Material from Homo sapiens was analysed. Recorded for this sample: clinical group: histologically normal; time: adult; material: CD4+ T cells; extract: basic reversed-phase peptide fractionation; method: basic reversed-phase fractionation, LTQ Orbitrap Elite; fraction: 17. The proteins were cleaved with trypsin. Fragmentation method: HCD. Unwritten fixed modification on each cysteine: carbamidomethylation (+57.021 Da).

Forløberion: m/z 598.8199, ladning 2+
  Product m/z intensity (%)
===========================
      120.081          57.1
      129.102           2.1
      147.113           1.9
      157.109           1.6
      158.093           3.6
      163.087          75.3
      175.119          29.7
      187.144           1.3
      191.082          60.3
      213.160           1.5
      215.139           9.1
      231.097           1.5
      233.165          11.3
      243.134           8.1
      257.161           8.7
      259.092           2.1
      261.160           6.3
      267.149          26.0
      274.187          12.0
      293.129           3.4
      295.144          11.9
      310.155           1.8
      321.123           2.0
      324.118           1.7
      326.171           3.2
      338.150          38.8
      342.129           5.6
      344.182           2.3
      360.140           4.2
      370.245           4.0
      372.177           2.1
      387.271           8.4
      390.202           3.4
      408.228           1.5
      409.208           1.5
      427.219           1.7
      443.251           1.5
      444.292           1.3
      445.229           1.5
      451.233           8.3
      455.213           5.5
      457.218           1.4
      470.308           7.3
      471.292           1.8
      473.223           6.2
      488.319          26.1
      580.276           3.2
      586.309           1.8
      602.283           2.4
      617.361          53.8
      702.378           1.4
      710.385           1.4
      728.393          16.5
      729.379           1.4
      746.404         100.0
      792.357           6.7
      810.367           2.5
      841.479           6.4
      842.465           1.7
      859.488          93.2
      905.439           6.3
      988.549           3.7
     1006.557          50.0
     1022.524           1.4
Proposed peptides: {"(+43.01)-FFLEETLVR": "99%"}
Modifications: carbamylation on the N-terminus
Error: +1.3 ppm
Protein: Opioid growth factor receptor (OGFR, Q9NZT2)
Protein positions: 235-243
Observed mass: 1195.625 Da
Residues the ladder does not order: none
What each peak is:
  120.081 immonium F
  157.109 y1-H2O
  158.093 y1-NH3
  163.087 a1
  175.119 y1
  187.144 int(TL-CO)
  191.082 b1
  213.160 int(LV)
  215.139 int(TL)
  231.097 int(ET)
  233.165 int(FL-CO)
  243.134 int(LE)
  257.161 y2-NH3
  259.092 int(EE)
  261.160 int(FL)
  274.187 y2
  310.155 a2
  326.171 int(ETL-H2O)
  338.150 b2
  342.129 int(EET-H2O)
  344.182 int(ETL)
  360.140 int(EET)
  370.245 y3-NH3
  372.177 int(LEE)
  387.271 y3
  390.202 int(FLE)
  443.251 int(ETLV)
  451.233 b3
  470.308 y4-H2O
  471.292 y4-NH3
  473.223 int(LEET)
  488.319 y4
  580.276 b4
  617.361 y5
  728.393 y6-H2O
  729.379 y6-NH3
  746.404 y6
  792.357 b6-H2O
  810.367 b6
  841.479 y7-H2O
  842.465 y7-NH3
  859.488 y7
  905.439 b7-H2O
  988.549 y8-H2O
  1006.557 y8
  1022.524 b8